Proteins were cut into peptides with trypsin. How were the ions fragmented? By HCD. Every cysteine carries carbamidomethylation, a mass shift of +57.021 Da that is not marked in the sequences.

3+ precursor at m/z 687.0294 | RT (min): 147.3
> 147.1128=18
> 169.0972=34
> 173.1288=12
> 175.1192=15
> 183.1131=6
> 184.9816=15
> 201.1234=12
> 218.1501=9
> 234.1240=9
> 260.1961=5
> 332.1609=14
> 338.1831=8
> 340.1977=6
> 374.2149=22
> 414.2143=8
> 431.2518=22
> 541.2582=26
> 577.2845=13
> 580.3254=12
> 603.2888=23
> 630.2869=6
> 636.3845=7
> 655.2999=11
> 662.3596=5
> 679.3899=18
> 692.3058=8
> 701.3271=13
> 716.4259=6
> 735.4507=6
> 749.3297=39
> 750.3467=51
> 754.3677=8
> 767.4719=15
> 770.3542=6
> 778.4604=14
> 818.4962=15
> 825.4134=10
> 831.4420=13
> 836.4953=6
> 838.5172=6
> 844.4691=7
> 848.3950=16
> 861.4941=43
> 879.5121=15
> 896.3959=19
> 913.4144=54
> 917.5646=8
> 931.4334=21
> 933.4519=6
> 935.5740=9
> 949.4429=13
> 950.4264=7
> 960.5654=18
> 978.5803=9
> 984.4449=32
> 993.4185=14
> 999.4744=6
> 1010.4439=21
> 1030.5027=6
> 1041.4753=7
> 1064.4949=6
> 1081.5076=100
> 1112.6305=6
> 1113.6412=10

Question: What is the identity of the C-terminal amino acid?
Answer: Arginine (R).

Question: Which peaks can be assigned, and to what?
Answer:
* 175.12 = y(1)
* 374.21 = y(3)
* 603.29 = y(5)
* 750.35 = y(6)
* 913.41 = y(7)
* 984.44 = y(8)
* 1081.51 = y(9)
* 541.26 = y(9)²⁺
* 580.33 = b(5)
* 679.39 = b(6)
* 340.20 = b(6)²⁺
* 778.46 = b(7)
* 879.51 = b(8)
* 978.58 = b(9)
* 896.40 = y(7)-NH3
* 1064.49 = y(9)-NH3
* 662.36 = b(6)-NH3
* 861.49 = b(8)-H2O
* 431.25 = b(8)-H2O²⁺
* 960.57 = b(9)-H2O
* 169.10 = int(PA)
* 173.13 = int(VT-CO)
* 183.11 = int(VT-H2O)
* 201.12 = int(VT)
* 332.16 = int(PAY)
* 338.18 = int(VTH)

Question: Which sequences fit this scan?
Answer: (carb)-KVTHAVVTVPAYFNDAQR, high

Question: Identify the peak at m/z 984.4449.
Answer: Peak at m/z 984.4449, assigned y(8): the last 8 residues (AYFNDAQR), charge 1+.